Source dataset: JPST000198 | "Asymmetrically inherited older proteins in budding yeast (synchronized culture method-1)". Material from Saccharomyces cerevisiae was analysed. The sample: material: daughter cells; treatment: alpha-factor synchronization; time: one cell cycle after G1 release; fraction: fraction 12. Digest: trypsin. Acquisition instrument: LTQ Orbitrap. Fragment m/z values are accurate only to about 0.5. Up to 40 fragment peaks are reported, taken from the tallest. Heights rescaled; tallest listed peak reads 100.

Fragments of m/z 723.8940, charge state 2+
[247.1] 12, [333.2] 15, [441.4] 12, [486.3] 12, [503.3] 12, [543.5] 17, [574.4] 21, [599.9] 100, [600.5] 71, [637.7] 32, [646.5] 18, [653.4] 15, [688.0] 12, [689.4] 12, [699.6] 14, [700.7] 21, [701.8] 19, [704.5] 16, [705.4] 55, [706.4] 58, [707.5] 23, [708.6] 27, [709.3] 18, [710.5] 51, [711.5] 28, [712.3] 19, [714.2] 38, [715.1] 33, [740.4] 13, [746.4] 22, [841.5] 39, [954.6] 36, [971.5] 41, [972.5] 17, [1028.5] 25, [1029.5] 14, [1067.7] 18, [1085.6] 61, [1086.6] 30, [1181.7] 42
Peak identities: 441.4 [y3]; 646.5 [y11-H2O(2+)]; 653.4 [y5]; 689.4 [b6-H2O]; 740.4 [y6]; 841.5 [y7]; 954.6 [y8]; 1067.7 [y9]; 1181.7 [y10]
Peptide: HQNIITSPDFLR[Label:13C(6)], 99%
Mods: a heavy SILAC label on R12; Theoretical neutral mass: 1445.7722 Da; Explained intensity: 18%; Backbone bonds with an ion: 7 of 11; Source protein: Transcriptional activator/repressor GIS1 (GIS1, Q03833); Residues: 256-267; Precursor neutral mass: 1445.773 Da